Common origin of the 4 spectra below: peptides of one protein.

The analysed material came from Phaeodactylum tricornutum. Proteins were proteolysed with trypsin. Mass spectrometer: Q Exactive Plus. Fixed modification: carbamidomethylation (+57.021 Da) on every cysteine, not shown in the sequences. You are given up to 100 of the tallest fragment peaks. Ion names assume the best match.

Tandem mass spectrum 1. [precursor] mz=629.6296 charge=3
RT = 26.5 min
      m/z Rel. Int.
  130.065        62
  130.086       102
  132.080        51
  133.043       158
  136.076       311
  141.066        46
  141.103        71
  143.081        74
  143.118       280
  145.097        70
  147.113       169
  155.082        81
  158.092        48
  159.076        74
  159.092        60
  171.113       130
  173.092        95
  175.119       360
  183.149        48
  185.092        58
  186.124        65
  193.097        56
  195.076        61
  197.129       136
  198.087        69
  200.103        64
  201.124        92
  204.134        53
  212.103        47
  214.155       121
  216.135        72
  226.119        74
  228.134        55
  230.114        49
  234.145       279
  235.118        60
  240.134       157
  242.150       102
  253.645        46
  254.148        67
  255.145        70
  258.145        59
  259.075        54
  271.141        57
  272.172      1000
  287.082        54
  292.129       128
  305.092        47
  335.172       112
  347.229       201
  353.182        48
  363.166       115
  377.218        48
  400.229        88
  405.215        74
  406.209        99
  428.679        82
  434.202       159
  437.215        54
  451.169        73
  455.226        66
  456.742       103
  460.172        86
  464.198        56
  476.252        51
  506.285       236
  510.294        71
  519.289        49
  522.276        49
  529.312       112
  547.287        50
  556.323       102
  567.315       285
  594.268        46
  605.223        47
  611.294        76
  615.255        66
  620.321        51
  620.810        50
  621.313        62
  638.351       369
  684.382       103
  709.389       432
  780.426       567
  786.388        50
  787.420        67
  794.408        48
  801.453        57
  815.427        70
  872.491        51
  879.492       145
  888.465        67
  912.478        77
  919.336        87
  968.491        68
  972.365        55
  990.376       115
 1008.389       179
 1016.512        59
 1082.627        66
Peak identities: {"y1": 147.113, "y2": 234.145, "y3": 347.229, "y4": 510.294, "y5": 567.315, "y6": 638.351, "y7": 709.389, "y8": 780.426, "y9": 879.492, "y11 2+": 519.289, "b2": 258.145, "b10": 1008.389, "y1-NH3": 130.086, "y2-H2O": 216.135, "b2-H2O": 240.134, "b5-H2O": 455.226, "b6-H2O": 615.255, "b9-H2O": 919.336, "b9-H2O 2+": 460.172, "b10-H2O": 990.376, "internal AAG": 200.103, "internal AVA": 242.150, "internal AAAG": 271.141, "internal CGS-H2O": 287.082, "internal AGY": 292.129, "internal CGS": 305.092, "internal AAGY": 363.166, "internal AGYI": 405.215, "imm. C(cam)": 133.043, "imm. Y": 136.076}
Candidate: EKGGTCCGSAVAAAGYISK
P(correct): 0.99

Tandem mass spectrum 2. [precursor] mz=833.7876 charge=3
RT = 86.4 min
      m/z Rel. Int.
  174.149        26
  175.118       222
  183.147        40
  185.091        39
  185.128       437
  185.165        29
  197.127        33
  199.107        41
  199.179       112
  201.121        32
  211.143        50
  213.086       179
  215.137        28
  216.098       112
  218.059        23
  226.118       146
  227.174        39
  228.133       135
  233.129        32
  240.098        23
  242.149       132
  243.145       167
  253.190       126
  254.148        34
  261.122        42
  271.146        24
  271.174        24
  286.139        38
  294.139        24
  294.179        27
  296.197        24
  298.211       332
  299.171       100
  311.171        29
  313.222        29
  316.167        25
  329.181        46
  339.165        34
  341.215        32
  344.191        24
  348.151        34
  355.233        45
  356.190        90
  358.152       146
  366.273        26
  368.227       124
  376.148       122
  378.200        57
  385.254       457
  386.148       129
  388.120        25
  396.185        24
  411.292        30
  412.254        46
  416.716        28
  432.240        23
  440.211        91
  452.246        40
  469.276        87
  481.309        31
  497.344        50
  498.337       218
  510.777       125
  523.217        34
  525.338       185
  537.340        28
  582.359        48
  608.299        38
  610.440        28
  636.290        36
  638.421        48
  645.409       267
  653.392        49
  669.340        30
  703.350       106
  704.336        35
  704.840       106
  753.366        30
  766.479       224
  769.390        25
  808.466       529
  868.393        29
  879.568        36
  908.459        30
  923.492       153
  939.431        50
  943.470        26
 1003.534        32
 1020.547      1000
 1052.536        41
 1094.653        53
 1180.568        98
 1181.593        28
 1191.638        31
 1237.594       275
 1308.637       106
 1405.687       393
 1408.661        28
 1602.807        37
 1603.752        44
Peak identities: {"y1": 175.118, "y3": 385.254, "y4": 498.337, "y5": 645.409, "y6": 808.466, "y7": 923.492, "y8": 1020.547, "y8 2+": 510.777, "y9": 1180.568, "y10": 1237.594, "y11": 1308.637, "y12": 1405.687, "y12 2+": 703.350, "b2": 185.128, "b3": 298.211, "b4": 411.292, "b6": 525.338, "b7": 638.421, "b8": 766.479, "b9": 879.568, "b11": 1094.653, "y2-NH3": 271.174, "y3-NH3": 368.227, "y4-NH3": 481.309, "y14-NH3": 1603.752, "a6": 497.344, "internal LP-CO": 183.147, "internal PD-CO": 185.091, "internal TP": 199.107, "internal LL-CO": 199.179, "internal LP": 211.143, "internal PD": 213.086, "internal NT": 216.098, "internal GC": 218.059, "internal PAG": 226.118, "internal LL": 227.174, "internal IN": 228.133, "internal LQ": 242.149, "internal GLQ": 299.171, "internal INT-H2O": 311.171, "internal INT": 329.181, "internal LLGG": 341.215, "internal LQI": 355.233, "internal QIN": 356.190, "internal PDY": 376.148, "internal PAGC": 386.148, "internal GLQI": 412.254, "internal LQIN": 469.276, "internal PDYF": 523.217}
Candidate: IALLGGLQINTPAGCPDYFLPLR
P(correct): 0.99

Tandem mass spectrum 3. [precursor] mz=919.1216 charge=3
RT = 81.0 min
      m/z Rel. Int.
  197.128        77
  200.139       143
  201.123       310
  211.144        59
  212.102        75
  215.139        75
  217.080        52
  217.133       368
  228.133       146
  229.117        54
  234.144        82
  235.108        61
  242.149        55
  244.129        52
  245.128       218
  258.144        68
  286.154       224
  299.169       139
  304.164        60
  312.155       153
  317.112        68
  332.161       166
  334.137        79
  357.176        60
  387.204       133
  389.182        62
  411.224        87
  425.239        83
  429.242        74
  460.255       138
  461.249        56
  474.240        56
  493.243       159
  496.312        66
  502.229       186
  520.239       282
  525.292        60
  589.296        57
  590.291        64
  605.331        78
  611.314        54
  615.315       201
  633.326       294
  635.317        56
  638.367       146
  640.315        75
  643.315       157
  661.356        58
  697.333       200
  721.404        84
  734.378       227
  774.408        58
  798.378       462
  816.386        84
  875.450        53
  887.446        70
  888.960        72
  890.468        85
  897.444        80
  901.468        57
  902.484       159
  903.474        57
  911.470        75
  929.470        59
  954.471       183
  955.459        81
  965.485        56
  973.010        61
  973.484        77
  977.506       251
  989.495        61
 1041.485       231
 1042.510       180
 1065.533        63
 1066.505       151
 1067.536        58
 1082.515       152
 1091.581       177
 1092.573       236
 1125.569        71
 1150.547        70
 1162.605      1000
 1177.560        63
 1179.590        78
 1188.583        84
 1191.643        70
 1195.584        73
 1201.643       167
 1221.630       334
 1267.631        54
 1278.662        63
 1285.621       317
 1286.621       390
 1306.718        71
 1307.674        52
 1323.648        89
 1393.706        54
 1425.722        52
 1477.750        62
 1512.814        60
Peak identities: {"y5": 493.243, "y6": 640.315, "y7": 697.333, "y8": 798.378, "y9": 897.444, "y10": 954.471, "y12": 1188.583, "y13": 1285.621, "y13 2+": 643.315, "b4": 520.239, "b10": 1082.515, "b11": 1195.584, "b13": 1323.648, "y2-H2O": 200.139, "y2-NH3": 201.123, "y5-CH4SO": 429.242, "y8-CH4SO": 734.378, "y10-CH4SO": 890.468, "y11-CH4SO": 977.506, "y13-CH4SO": 1221.630, "y13-CH4SO 2+": 611.314, "y15-CH4SO": 1425.722, "b3-H2O": 387.204, "b4-H2O": 502.229, "b11-H2O 2+": 589.296, "internal LGG": 228.133, "internal GLA": 242.149, "internal SGV": 244.129, "internal SLG": 258.144, "internal GGLA": 299.169, "internal PFS": 332.161, "internal PFSG": 389.182, "y13 isotope": 1286.621}
Candidate: EFKDTFSLGGLAGFPFSGVTGFGAM[Oxidation]AK
P(correct): 0.99

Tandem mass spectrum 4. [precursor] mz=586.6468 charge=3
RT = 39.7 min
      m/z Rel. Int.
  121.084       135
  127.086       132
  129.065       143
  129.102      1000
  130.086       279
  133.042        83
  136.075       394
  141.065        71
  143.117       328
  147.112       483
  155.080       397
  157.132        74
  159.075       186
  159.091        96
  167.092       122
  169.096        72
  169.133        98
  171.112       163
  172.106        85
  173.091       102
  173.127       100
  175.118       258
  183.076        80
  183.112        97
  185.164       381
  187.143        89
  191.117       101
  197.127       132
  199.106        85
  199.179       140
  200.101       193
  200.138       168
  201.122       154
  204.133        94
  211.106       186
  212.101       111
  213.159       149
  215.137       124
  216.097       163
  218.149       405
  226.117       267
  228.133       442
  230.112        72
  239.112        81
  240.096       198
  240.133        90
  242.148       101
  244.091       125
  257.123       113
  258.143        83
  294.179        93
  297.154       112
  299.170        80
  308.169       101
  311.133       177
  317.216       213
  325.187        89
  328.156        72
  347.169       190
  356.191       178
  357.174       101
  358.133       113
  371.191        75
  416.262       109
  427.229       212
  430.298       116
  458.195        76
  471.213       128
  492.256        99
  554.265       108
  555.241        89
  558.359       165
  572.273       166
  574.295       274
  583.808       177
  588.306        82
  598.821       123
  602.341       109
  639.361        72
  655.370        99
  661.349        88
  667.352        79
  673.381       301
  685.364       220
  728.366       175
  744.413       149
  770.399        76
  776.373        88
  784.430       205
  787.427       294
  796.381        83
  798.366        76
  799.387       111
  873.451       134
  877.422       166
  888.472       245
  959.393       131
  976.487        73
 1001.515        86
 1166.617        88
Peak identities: {"y1": 147.112, "y2": 218.149, "y3": 317.216, "y4": 430.298, "y5": 558.359, "y6": 673.381, "y7": 787.427, "y8": 888.472, "b2": 228.133, "b3": 356.191, "b4": 427.229, "b5": 574.295, "b7": 728.366, "y1-H2O": 129.102, "y1-NH3": 130.086, "y2-NH3": 201.122, "y6-H2O": 655.370, "y7-NH3": 770.399, "y12-H2O": 1166.617, "y12-H2O 2+": 583.808, "b2-NH3": 211.106, "a2": 200.138, "internal GAA": 200.101, "internal PGA": 226.117, "internal PGAA": 297.154, "internal QAF": 347.169, "internal DQL": 357.174, "internal NDQ": 358.133, "internal NDQL": 471.213}
Candidate: VQQAFPGAATNDQLVAK
P(correct): 0.99

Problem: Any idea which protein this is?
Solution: Limiting CO2-inducible protein B/C beta carbonyic anhydrase domain-containing protein (pt43233, A0A173LZ50).

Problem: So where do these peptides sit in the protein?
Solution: VQQAFPGAATNDQLVAK (270-286), EFKDTFSLGGLAGFPFSGVTGFGAMAK (322-348), EKGGTCCGSAVAAAGYISK (381-399), IALLGGLQINTPAGCPDYFLPLR (473-495).

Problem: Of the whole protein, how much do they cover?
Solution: 17% coverage, from 86 of 517 residues.